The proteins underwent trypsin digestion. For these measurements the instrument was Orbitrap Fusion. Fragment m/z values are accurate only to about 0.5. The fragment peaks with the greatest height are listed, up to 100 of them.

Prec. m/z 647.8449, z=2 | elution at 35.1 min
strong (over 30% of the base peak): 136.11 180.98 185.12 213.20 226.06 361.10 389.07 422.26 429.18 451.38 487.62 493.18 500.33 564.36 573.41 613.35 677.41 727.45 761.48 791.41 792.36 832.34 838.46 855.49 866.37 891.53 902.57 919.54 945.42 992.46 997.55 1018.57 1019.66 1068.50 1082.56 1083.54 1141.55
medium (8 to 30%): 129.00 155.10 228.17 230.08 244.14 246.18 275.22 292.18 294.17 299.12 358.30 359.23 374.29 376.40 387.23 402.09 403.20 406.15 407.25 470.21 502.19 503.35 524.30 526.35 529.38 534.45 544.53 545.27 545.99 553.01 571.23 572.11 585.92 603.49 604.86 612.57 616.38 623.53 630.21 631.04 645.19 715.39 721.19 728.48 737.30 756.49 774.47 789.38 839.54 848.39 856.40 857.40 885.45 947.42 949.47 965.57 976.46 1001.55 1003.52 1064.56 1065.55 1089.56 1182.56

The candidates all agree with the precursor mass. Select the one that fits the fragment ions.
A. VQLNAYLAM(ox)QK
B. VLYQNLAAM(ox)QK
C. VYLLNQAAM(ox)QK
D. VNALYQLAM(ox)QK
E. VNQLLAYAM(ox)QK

Option B: VLYQNLAAM(ox)QK. Match counts for b and y ions: 6 for A, 10 for B, 8 for C, 3 for D and 4 for E.

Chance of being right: 0.99
Labelled peaks: y2 +QK (275.22), y3 +M(ox) (422.26), y4 +A (493.18), y5 +A (564.36), y6 +L (677.41), y7 +N (791.41), y8 +Q (919.54), y9 +Y (1082.56), b2 +VL (213.20), b3 +Y (376.40), b3-H2O (358.30), b8-H2O (855.49), b9-NH3 (1003.52), a2 (185.12), a7 or y7-NH3 (774.47), immonium Y (136.11), y7 M+1 (792.36), b8-H2O M+1 (856.40), y9 M+1 (1083.54)